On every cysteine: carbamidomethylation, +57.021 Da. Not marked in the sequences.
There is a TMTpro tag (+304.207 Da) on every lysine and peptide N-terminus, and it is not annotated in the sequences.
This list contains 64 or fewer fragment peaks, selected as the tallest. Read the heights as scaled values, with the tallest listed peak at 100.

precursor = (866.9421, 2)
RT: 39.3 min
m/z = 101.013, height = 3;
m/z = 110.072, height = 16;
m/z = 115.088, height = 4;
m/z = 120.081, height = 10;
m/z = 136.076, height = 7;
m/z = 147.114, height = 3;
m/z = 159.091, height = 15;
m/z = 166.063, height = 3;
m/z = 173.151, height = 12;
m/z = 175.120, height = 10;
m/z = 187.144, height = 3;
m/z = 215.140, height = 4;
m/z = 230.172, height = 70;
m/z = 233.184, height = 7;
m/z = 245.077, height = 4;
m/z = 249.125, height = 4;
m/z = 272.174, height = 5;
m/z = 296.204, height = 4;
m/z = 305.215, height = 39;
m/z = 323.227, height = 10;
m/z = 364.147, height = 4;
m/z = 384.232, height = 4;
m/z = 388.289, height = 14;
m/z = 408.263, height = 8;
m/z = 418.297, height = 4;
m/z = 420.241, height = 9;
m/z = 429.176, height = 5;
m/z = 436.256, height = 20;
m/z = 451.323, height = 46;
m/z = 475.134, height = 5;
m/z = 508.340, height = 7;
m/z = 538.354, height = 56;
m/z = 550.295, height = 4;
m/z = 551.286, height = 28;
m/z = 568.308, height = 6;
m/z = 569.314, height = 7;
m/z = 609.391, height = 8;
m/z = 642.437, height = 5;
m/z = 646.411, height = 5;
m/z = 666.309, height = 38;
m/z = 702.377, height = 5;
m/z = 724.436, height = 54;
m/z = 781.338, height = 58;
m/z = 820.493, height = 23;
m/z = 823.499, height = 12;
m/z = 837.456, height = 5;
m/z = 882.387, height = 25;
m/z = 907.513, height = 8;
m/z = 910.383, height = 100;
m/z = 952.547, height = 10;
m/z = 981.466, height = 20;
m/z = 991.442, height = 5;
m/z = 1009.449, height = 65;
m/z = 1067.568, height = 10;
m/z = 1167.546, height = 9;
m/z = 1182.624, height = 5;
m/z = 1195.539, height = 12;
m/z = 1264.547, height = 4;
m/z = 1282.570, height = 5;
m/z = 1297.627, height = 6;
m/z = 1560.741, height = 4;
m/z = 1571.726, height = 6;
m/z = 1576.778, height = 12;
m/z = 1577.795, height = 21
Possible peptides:
* MDDDEVWSK (prob. 99%)
Modified residues: only the fixed ones
Molecular formula: C63[13C]14H119N13[15N]4O25S
Theoretical neutral mass: 1731.8635 Da
Precursor mass error: +3.6 ppm
Backbone bonds with an ion: 8 of 8
From protein: Metabotropic glutamate receptor 5 (Grm5, Q3UVX5)
Position in protein: 493-501
Species: Mus musculus
Peak assignments:
m/z = 101.013, height = 3, annotation = ?;
m/z = 110.072, height = 16, annotation = ?;
m/z = 115.088, height = 4, annotation = ?;
m/z = 120.081, height = 10, annotation = ?;
m/z = 136.076, height = 7, annotation = ?;
m/z = 147.114, height = 3, annotation = ?;
m/z = 159.091, height = 15, annotation = imm. W;
m/z = 166.063, height = 3, annotation = ?;
m/z = 173.151, height = 12, annotation = ?;
m/z = 175.120, height = 10, annotation = ?;
m/z = 187.144, height = 3, annotation = ?;
m/z = 215.140, height = 4, annotation = ?;
m/z = 230.172, height = 70, annotation = ?;
m/z = 233.184, height = 7, annotation = ?;
m/z = 245.077, height = 4, annotation = int DE;
m/z = 249.125, height = 4, annotation = ?;
m/z = 272.174, height = 5, annotation = ?;
m/z = 296.204, height = 4, annotation = ?;
m/z = 305.215, height = 39, annotation = intact tag;
m/z = 323.227, height = 10, annotation = ?;
m/z = 364.147, height = 4, annotation = ?;
m/z = 384.232, height = 4, annotation = ?;
m/z = 388.289, height = 14, annotation = ?;
m/z = 408.263, height = 8, annotation = a1;
m/z = 418.297, height = 4, annotation = ?;
m/z = 420.241, height = 9, annotation = ?;
m/z = 429.176, height = 5, annotation = ?;
m/z = 436.256, height = 20, annotation = b1;
m/z = 451.323, height = 46, annotation = y1;
m/z = 475.134, height = 5, annotation = int DDDE;
m/z = 508.340, height = 7, annotation = ?;
m/z = 538.354, height = 56, annotation = y2;
m/z = 550.295, height = 4, annotation = ?;
m/z = 551.286, height = 28, annotation = b2;
m/z = 568.308, height = 6, annotation = ?;
m/z = 569.314, height = 7, annotation = ?;
m/z = 609.391, height = 8, annotation = ?;
m/z = 642.437, height = 5, annotation = ?;
m/z = 646.411, height = 5, annotation = ?;
m/z = 666.309, height = 38, annotation = b3;
m/z = 702.377, height = 5, annotation = ?;
m/z = 724.436, height = 54, annotation = y3;
m/z = 781.338, height = 58, annotation = b4;
m/z = 820.493, height = 23, annotation = ?;
m/z = 823.499, height = 12, annotation = y4;
m/z = 837.456, height = 5, annotation = ?;
m/z = 882.387, height = 25, annotation = a5;
m/z = 907.513, height = 8, annotation = ?;
m/z = 910.383, height = 100, annotation = b5;
m/z = 952.547, height = 10, annotation = y5;
m/z = 981.466, height = 20, annotation = ?;
m/z = 991.442, height = 5, annotation = b6-H2O;
m/z = 1009.449, height = 65, annotation = b6;
m/z = 1067.568, height = 10, annotation = y6;
m/z = 1167.546, height = 9, annotation = ?;
m/z = 1182.624, height = 5, annotation = ?;
m/z = 1195.539, height = 12, annotation = b7;
m/z = 1264.547, height = 4, annotation = b8-H2O;
m/z = 1282.570, height = 5, annotation = b8;
m/z = 1297.627, height = 6, annotation = y8;
m/z = 1560.741, height = 4, annotation = ?;
m/z = 1571.726, height = 6, annotation = ?;
m/z = 1576.778, height = 12, annotation = ?;
m/z = 1577.795, height = 21, annotation = ?

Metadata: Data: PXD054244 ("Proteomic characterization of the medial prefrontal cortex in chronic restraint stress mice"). This sample is of Mus musculus origin. Experimental condition: material: medial prefrontal cortex. The peptides come from proteins digested with trypsin. Run on Orbitrap Fusion Lumos.